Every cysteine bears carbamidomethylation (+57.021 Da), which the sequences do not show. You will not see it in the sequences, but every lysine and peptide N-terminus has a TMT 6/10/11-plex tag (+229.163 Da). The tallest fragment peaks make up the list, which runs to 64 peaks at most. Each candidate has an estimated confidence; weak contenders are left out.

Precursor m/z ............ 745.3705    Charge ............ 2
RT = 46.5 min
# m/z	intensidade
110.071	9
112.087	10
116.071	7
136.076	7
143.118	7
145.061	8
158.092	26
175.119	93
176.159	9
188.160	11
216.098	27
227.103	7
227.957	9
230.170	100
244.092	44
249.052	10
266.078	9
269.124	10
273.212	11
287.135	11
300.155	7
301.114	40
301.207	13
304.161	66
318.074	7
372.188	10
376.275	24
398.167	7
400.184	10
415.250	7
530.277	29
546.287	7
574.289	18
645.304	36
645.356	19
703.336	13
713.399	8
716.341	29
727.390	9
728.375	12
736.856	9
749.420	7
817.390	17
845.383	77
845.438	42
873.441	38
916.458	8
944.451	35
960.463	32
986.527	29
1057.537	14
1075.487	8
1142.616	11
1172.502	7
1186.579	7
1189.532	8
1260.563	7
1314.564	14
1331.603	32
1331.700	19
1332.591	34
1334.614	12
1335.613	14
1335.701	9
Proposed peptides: {"ANDDAEVLEER": "99%"}
Modifications: only the fixed ones
Elemental formula: C58[13C]4H101N16[15N]O25
Calculated mass: 1488.7259 Da
Precursor mass error: +0.4 ppm
Share of listed intensity explained: 57%
Observed mass: 1488.726 Da
Stretches of unproven order: none
Peak labels: Imm-R-NH3 at 112.087, y1-NH3 at 158.092, y1 at 175.119, whole tag at 230.170, a1 at 273.212, y2-NH3 at 287.135, int(AEV) at 300.155, b1 at 301.207, y2 at 304.161, b2 at 415.250, b3 at 530.277, y4 at 546.287, b4 at 645.304, y5 at 645.356, b5 at 716.341, parent-NH3²⁺ at 736.856, a6 at 817.390, b6 at 845.383, y7 at 845.438, a7 at 916.458, b7 at 944.451, y8 at 960.463, b8 at 1057.537, y9 at 1075.487, y10-NH3 at 1172.502, b9 at 1186.579, y10 at 1189.532

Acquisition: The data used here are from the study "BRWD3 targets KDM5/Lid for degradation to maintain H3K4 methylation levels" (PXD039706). The sample was sourced from Drosophila melanogaster. Sample details: material: embryos; time: 18-24 h after egg laying; extract: anti-HA immunoprecipitation; mixed conditions: BRWD3-HA IP and Oregon-R control IP, 3 replicates each. Enzymatic digestion was performed using trypsin. Instrument used: Orbitrap Fusion. Fragmentation used: HCD.